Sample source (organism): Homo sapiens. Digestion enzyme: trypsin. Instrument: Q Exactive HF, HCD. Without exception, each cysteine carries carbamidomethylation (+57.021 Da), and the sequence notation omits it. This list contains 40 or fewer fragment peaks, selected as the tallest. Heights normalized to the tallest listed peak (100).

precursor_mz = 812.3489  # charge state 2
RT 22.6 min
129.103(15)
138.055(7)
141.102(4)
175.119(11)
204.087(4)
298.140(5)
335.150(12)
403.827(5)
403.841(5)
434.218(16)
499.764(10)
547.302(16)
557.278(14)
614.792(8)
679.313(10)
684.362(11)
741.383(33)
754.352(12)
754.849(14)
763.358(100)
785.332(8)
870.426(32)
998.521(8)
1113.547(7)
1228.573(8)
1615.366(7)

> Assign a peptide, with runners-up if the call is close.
{"S(+79.97)VEDDKEGHLVCR": "99%"}

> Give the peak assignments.
- y1+, 175.119
- y2+, 335.150
- y3+, 434.218
- y4+, 547.302
- y5+, 684.362
- y6+, 741.383
- y7+, 870.426
- y8+, 998.521
- y8++, 499.764
- y9+, 1113.547
- y9++, 557.278
- y10+, 1228.573
- y10++, 614.792
- y11++, 679.313
- b3-H3PO4+, 298.140
- b7-H3PO4+, 785.332
- parent-H3PO4++, 763.358

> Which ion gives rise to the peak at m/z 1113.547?
The annotation at m/z 1113.547 is y9+, which stands for the last 9 residues (DKEGHLVCR), charge 1+.

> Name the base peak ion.
The signal at m/z 763.358 corresponds to parent-H3PO4++, namely the whole peptide after loss of phosphoric acid.

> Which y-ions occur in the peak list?
y1, y2, y3, y4, y5, y6, y7, y8, y9, y10 and y11.

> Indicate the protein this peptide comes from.
Dual specificity protein kinase CLK3 (CLK3, P49761), residues 135 to 147.